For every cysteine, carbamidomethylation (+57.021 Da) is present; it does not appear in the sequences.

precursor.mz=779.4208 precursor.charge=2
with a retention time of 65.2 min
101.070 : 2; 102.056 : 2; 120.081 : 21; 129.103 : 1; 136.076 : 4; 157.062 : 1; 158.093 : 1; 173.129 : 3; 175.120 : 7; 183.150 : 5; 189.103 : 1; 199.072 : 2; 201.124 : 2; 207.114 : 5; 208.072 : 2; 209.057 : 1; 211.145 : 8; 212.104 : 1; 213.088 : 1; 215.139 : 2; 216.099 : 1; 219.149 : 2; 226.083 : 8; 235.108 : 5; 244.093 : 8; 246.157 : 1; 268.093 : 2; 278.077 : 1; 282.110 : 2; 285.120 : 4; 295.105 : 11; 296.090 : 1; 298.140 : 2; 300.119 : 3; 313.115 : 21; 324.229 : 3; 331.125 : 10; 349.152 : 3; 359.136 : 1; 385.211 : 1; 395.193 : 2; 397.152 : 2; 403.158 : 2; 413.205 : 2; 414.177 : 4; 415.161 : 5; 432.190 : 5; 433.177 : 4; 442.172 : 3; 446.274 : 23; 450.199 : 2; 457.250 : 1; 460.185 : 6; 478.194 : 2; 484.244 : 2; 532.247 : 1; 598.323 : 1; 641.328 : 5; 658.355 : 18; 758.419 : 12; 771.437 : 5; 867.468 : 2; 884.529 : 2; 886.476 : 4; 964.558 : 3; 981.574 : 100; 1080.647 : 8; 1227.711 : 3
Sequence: ENSFVPLLPDSIAR (firm, 99%)
PTMs: none
Share of listed intensity explained: 77%
Protein: Lipoprotein (HMPREF9195_01319, A0AA87NMA6)
Ions assigned: {"981.574": "y9", "446.274": "y4", "120.081": "imm(F)", "313.115": "b3-H2O", "658.355": "y6", "331.125": "b3", "211.145": "internal PL", "226.083": "b2-H2O", "1080.647": "y10", "244.093": "b2", "175.120": "y1", "460.185": "b4-H2O", "207.114": "internal SF-CO", "183.150": "internal PL-CO", "641.328": "y6-NH3", "771.437": "y7", "235.108": "internal SF", "964.558": "y9-NH3", "173.129": "internal SI-CO", "324.229": "internal PLL", "1227.711": "y11", "349.152": "internal NSF", "300.119": "internal PDS", "884.529": "y8", "450.199": "a4", "201.124": "internal SI", "102.056": "a1", "413.205": "internal LPDS", "478.194": "b4", "282.110": "internal PDS-H2O", "484.244": "internal PDSIA", "158.093": "y1-NH3", "246.157": "y2", "213.088": "internal PD", "216.099": "a2"}

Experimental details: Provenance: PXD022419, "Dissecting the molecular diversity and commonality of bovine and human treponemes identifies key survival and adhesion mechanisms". The sample: material: cell pellet. Protein cleavage by trypsin. The peptides were measured on Q Exactive.